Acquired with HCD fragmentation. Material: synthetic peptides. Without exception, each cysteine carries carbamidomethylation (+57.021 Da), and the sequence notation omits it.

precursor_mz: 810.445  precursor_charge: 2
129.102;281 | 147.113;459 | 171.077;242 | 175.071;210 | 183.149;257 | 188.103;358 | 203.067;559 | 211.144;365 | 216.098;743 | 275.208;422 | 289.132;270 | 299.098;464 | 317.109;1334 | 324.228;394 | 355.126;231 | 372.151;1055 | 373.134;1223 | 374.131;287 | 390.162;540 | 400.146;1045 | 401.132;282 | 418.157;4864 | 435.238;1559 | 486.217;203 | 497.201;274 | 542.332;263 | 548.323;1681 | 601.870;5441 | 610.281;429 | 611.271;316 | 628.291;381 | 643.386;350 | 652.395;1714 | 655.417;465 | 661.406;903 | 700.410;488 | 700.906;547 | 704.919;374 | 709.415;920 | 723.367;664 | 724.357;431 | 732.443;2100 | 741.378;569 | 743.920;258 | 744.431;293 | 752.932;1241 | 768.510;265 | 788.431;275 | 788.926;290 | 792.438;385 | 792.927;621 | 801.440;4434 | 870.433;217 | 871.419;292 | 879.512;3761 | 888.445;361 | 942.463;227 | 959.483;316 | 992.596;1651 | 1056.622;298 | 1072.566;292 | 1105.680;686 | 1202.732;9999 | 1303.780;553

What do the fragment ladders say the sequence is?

Precursor at m/z 810.445 and 2+, hence neutral mass 1618.875 Da.

In the y series, reading runs from the C-terminus and begins at water plus a proton (19.018):
y1 147.113: +128.095 = K
y2 275.208: +128.095 = K
y3 435.238: +160.030 = C(+57.02)
y4 548.323: +113.085 = L/I
y5 661.406: +113.083 = L/I
y6 732.443: +71.037 = A
y7 879.512: +147.069 = F
y8 992.596: +113.084 = L/I
y9 1105.680: +113.084 = L/I
y10 1202.732: +97.052 = P
y11 1303.780: +101.048 = T
Difference between MH+ and the last y ion: 316.10 = residues not identified by this step

Beginning at a proton (1.007), read the b ions from the N-terminus:
b2 203.067: +202.060 = a gap consistent with A + M, or D + S
b3 317.109: +114.042 = N
b4 418.157: +101.048 = T
b6 628.291: +210.134 = a gap consistent with L/I + P
b7 741.378: +113.087 = L/I
b8 888.445: +147.067 = F
b9 959.483: +71.038 = A
b10 1072.566: +113.083 = L/I

From these steps alone: <202.060>NTPLLFALLCKK. L stands for leucine or isoleucine, which have the same mass.

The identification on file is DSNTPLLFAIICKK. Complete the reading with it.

DS weighs 202.059, for the gap of 202.060.
Total: 1618.875 Da calculated, 1618.875 Da from the precursor.

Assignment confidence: 99%
Marked peaks: 1202.732: y10, 601.870: y10(2+), 418.157: b4, 801.440: parent-H2O(2+), 879.512: y7, 732.443: y6, 652.395: y11(2+), 548.323: y4, 992.596: y8, 435.238: y3, 317.109: b3, 752.932: y13(2+), 400.146: b4-H2O, 709.415: y12(2+), 661.406: y5, 216.098: int. NT, 1105.680: y9, 723.367: b7-H2O, 741.378: b7, 203.067: b2, 1303.780: y11, 700.906: y12-NH3(2+), 390.162: a4, 700.410: y12-H2O(2+), 655.417: int. PLLFAI, 299.098: b3-H2O, 147.113: y1, 724.357: b7-NH3, 610.281: b6-H2O, 275.208: y2, 324.228: int. PLL, 628.291: b6, 211.144: int. PL, 888.445: b8, 188.103: int. NT-CO, 643.386: y11-H2O(2+), 959.483: b9, 611.271: b6-NH3, 871.419: b8-NH3, 1072.566: b10, 401.132: b4-NH3, 129.102: y1-H2O, 497.201: b5-H2O, 289.132: int. CK, 542.332: int. PLLFA, 743.920: y13-H2O(2+), 183.149: int. PL-CO, 942.463: b9-NH3, 870.433: b8-H2O, 175.071: a2